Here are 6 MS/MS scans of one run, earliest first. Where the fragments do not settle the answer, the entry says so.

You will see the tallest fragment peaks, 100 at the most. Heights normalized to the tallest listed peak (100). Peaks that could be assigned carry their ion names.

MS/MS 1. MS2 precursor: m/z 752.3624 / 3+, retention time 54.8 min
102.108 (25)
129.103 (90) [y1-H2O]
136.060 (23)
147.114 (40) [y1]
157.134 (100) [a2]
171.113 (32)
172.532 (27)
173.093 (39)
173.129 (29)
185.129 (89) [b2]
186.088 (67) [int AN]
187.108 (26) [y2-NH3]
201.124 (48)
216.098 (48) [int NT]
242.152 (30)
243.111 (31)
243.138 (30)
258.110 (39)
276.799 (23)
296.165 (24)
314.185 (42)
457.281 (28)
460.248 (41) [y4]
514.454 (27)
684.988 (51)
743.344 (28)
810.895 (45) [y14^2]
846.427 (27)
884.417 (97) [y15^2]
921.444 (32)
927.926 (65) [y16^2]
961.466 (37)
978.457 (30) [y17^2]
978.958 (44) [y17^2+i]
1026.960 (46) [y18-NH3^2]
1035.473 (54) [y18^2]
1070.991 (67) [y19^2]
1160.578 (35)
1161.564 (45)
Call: IANTSFDTNMSREEVVQQGK picked at isotope +1
Confidence: 85%
Explained intensity: 56%
Backbone bonds with an ion: 8 of 19
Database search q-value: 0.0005

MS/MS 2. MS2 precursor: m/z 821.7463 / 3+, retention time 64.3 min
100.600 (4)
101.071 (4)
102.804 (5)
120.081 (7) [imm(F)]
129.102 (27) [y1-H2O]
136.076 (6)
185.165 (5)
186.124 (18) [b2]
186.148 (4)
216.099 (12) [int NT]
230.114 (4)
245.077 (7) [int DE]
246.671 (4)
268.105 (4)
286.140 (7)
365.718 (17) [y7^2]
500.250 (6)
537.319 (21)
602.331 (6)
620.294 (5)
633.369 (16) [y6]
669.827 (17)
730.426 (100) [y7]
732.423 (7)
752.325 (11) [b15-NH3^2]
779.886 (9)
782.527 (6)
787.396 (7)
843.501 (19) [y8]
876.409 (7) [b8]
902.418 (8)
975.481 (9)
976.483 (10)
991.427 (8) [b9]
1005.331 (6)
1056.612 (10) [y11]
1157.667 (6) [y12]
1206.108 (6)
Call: GKFVDDDVDEANTGGVIPPGKGFK picked at isotope +1
Confidence: 90%
Explained intensity: 61%
Backbone bonds with an ion: 8 of 23
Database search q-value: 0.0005

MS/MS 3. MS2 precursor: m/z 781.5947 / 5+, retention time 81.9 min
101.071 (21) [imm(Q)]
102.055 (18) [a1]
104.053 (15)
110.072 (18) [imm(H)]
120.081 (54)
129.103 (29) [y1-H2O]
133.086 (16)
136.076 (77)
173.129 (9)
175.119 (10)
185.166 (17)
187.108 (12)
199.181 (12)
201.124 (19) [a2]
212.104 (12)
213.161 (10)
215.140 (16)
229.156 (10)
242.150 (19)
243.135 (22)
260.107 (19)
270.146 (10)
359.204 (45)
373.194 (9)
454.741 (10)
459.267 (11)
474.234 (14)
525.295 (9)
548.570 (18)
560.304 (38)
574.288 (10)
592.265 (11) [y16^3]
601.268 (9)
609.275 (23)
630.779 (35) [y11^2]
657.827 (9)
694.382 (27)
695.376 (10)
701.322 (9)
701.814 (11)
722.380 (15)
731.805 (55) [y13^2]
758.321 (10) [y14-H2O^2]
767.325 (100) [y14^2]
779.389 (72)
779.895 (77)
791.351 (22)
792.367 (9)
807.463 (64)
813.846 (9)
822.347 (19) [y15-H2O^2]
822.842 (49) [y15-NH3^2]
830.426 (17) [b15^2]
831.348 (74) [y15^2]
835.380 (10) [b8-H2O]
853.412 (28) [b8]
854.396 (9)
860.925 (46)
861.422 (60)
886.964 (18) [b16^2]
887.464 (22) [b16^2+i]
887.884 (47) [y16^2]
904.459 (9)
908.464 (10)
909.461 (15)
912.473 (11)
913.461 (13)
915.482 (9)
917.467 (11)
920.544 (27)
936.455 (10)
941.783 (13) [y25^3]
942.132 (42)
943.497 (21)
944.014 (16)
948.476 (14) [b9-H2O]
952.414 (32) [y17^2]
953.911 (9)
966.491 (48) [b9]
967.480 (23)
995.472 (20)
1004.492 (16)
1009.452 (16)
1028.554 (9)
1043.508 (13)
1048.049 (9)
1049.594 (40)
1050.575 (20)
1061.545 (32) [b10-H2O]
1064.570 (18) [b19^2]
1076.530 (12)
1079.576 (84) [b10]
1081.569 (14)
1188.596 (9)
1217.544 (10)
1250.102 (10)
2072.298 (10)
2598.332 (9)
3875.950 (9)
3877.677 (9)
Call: EVHISATDIIPPKEELLLELQASDERDGEESSHSK picked at isotope +2
Confidence: 90%
Explained intensity: 37%
Backbone bonds with an ion: 11 of 34
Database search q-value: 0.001

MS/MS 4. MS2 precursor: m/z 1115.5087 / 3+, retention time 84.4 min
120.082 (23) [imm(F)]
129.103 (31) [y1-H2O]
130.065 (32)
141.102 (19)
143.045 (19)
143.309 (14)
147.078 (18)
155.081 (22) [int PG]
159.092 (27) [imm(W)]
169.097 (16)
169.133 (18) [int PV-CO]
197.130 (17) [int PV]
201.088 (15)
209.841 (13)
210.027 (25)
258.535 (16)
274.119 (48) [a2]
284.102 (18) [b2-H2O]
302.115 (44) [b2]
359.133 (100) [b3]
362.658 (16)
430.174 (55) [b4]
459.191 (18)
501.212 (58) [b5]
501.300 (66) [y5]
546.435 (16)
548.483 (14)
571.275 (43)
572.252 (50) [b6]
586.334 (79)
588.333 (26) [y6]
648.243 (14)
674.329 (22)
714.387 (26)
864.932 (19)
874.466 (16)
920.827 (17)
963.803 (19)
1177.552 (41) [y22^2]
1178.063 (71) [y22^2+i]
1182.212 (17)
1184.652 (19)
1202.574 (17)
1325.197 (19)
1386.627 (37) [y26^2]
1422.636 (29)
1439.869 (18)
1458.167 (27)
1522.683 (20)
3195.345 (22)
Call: DWGAAASSDEPMDFSKPVFEEDVSSASPGLSK picked at isotope +1
Confidence: 90%
Explained intensity: 52%
Backbone bonds with an ion: 8 of 31
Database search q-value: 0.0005

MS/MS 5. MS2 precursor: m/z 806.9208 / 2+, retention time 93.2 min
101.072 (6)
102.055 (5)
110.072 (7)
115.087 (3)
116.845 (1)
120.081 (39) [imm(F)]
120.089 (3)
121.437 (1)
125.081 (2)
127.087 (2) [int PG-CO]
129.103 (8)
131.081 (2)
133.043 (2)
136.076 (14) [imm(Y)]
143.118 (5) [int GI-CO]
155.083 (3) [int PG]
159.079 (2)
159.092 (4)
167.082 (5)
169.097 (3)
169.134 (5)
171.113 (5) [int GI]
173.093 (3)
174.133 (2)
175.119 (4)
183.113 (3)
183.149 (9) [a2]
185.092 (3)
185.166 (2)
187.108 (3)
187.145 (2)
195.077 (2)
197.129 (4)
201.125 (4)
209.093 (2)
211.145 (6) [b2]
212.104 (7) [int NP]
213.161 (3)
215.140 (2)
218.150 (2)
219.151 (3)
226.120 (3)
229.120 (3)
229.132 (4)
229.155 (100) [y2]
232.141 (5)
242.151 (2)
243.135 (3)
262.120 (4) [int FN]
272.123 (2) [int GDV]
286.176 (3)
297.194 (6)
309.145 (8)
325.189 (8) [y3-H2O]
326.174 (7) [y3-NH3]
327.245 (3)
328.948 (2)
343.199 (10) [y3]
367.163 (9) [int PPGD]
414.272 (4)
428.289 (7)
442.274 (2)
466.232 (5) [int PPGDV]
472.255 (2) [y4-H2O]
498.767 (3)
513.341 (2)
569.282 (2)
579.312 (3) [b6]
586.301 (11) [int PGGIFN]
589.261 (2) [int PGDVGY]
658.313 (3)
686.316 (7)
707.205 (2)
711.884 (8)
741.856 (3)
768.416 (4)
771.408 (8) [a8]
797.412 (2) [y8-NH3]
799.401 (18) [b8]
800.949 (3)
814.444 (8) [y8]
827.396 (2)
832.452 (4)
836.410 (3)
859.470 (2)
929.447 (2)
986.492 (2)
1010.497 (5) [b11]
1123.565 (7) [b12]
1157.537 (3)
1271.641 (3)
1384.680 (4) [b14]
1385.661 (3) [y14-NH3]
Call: LPPGDVGYPGGIFNPL
Confidence: 80%

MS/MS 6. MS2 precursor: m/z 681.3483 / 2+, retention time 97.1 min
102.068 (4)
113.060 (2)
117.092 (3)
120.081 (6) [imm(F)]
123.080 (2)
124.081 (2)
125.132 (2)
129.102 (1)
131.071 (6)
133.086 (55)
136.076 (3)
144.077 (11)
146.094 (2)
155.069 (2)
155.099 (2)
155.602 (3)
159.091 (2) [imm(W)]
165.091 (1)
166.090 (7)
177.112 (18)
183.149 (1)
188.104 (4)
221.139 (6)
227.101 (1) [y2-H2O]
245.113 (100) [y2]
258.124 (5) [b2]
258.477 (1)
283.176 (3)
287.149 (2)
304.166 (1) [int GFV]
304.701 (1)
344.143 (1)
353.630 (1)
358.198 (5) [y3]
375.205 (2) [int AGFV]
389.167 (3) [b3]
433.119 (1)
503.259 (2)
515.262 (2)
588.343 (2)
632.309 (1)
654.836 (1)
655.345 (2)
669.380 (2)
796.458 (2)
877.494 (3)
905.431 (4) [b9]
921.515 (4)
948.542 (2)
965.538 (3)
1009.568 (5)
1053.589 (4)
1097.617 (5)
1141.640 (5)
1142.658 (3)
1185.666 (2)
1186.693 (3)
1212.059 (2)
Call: WAMLGAAGFVLPE
Confidence: 50%

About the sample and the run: The sample analysed here came from Marchantia polymorpha. Streptavidin or Myc-Trap pulldown, on-bead trypsin digestion, stage-tip desalting; nanoLC C18 (EASY-nLC) coupled to Q Exactive (Plus), DDA Top10/Top15 HCD. The proteins had been digested by trypsin. Data were collected with HCD fragmentation on Q Exactive.